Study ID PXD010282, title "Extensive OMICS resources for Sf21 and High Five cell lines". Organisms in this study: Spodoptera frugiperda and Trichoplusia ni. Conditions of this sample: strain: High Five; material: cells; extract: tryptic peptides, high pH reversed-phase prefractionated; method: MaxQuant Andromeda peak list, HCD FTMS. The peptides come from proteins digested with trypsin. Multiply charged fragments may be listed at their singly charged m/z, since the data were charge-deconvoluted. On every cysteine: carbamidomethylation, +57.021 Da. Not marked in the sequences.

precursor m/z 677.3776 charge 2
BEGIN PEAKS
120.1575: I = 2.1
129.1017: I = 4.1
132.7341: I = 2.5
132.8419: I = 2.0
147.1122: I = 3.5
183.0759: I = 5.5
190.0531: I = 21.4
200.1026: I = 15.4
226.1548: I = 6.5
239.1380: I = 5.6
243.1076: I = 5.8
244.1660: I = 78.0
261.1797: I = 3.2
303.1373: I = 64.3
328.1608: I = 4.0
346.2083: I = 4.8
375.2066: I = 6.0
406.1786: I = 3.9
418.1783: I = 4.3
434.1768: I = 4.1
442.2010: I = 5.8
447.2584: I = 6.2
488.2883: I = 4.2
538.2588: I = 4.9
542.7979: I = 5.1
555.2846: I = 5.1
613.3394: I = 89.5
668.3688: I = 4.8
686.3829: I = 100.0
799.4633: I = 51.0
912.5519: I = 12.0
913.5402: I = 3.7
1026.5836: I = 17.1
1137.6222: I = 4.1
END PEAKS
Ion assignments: 686.3829 -> y8; 799.4633 -> y9; 1026.5836 -> y11; 200.1026 -> b2; 912.5519 -> y10; 447.2584 -> y5; 442.2010 -> b4; 243.1076 -> internal-QN; 183.0759 -> b2-NH3; 555.2846 -> b5; 538.2588 -> b5-NH3; 346.2083 -> y4; 668.3688 -> b6; 1137.6222 -> y12-NH3; 129.1017 -> y1-H2O; 328.1608 -> b3; 147.1122 -> y1
Top candidate: AQQNIIPAATGAAK
Est. probability: 99%
Molecular formula: C58H100N18O19 | Theoretical neutral mass: 1352.7412 Da | Matched intensity: 45% | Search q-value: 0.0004 | Measured neutral mass: 1352.741 Da | Cleavage: one end was not made by the enzyme | Stretches of unproven order: A1-Q2, P7-A9, G11-A13